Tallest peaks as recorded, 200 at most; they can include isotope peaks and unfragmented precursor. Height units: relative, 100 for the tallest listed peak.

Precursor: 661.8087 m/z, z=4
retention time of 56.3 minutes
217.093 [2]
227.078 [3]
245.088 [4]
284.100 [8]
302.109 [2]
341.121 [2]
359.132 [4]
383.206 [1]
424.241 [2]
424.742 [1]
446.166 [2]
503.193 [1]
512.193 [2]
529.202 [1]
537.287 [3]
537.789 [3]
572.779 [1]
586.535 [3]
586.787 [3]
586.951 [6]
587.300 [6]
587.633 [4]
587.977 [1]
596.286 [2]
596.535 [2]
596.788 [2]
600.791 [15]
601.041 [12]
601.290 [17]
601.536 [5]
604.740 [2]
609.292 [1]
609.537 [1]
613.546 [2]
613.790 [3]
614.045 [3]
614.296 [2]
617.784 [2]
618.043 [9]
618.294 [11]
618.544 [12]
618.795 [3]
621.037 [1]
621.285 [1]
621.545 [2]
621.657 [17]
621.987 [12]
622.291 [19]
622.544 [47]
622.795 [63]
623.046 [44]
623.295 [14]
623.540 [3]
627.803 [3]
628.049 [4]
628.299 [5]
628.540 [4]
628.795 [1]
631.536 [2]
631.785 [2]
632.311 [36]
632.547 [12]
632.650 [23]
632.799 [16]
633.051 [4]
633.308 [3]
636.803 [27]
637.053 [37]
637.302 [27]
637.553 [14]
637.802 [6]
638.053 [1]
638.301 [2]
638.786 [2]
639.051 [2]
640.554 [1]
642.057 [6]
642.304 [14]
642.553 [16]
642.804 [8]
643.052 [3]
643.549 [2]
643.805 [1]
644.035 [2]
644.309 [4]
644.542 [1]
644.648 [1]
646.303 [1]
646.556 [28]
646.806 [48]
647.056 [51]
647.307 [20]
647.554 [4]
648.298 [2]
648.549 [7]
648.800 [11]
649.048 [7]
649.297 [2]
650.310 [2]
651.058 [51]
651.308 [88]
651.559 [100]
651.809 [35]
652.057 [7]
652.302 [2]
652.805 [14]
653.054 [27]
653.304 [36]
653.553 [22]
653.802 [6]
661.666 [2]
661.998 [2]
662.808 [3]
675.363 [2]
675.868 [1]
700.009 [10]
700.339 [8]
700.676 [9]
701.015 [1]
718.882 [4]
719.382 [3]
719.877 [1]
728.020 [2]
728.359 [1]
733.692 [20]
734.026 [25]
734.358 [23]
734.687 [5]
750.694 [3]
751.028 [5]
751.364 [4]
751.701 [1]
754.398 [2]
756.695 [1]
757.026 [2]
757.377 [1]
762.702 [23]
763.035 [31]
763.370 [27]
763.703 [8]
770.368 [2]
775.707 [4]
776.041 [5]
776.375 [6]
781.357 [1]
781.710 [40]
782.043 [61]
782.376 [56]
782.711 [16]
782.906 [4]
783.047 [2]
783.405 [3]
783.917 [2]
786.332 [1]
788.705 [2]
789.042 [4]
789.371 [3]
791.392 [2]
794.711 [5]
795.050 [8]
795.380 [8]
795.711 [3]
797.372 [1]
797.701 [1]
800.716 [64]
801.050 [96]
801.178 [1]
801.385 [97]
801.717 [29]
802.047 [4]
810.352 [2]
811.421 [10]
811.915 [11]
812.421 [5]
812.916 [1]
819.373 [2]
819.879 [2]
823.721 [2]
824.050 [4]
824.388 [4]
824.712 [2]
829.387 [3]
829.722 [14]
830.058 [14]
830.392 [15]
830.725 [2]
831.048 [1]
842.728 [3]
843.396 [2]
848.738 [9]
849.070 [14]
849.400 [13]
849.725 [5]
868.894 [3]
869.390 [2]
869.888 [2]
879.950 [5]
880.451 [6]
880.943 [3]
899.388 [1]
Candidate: [+43.0058]-GGSGGSTDSHHGGASYIPERTSSLQR
Certainty: 0.35
Assignments: 217.09 -> a3, 227.08 -> b3-H2O, 245.09 -> b3, 284.10 -> b4-H2O, 302.11 -> b4, 341.12 -> b5-H2O, 359.13 -> b5, 383.21 -> int PER, 424.24 -> y7 2+, 424.74 -> y7 2+ iso1, 446.17 -> b6, 503.19 -> b11-H2O 2+, 512.19 -> b11 2+, 529.20 -> b7-H2O, 537.29 -> y9 2+, 537.79 -> y9 2+ iso1, 600.79 -> y23 4+, 601.04 -> y23 4+ iso1, 601.29 -> y23 4+ iso2, 601.54 -> y23 4+ iso3, 604.74 -> b14 2+, 622.54 -> y24 4+, 622.80 -> y24 4+ iso1, 623.05 -> y24 4+ iso2, 623.30 -> y24 4+ iso3, 636.80 -> y25 4+, 637.05 -> y25 4+ iso1, 637.30 -> y25 4+ iso2, 637.55 -> y25 4+ iso3, 675.36 -> y11 2+, 675.87 -> y11 2+ iso1, 700.01 -> y19 3+, 700.34 -> y19 3+ iso1, 700.68 -> y19 3+ iso2, 701.02 -> y19 3+ iso3, 718.88 -> y12 2+, 719.38 -> y12 2+ iso1, 719.88 -> y12 2+ iso2, 733.69 -> y20 3+, 734.03 -> y20 3+ iso1, 734.36 -> y20 3+ iso2, 734.69 -> y20 3+ iso3, 754.40 -> y13 2+, 762.70 -> y21 3+, 763.04 -> y21 3+ iso1, 763.37 -> y21 3+ iso2, 763.70 -> y21 3+ iso3, 781.36 -> b24 3+, 781.71 -> y22 3+, 782.04 -> y22 3+ iso1, 782.38 -> y22 3+ iso2, 782.71 -> y22 3+ iso3, 782.91 -> y14 2+, 783.41 -> y14 2+ iso1, 786.33 -> b17 2+, 800.72 -> y23 3+, 801.05 -> y23 3+ iso1, 801.39 -> y23 3+ iso2, 801.72 -> y23 3+ iso3, 811.42 -> y15 2+, 829.72 -> y24 3+, 830.06 -> y24 3+ iso1, 830.39 -> y24 3+ iso2, 830.73 -> y24 3+ iso3, 848.74 -> y25 3+, 849.07 -> y25 3+ iso1, 849.40 -> y25 3+ iso2, 879.95 -> y16 2+, 880.45 -> y16 2+ iso1

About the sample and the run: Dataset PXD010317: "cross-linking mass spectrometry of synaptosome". Origin (species): Mus musculus. Sample conditions: run type: fraction series; strain: C57BL/6; material: cerebellum; extract: synaptosome fraction; treatment: DSSO cross-linking; fraction: SCX fraction 18. Peptides were generated by digestion with trypsin. Instrument: LTQ Orbitrap Elite; fragmentation: CID.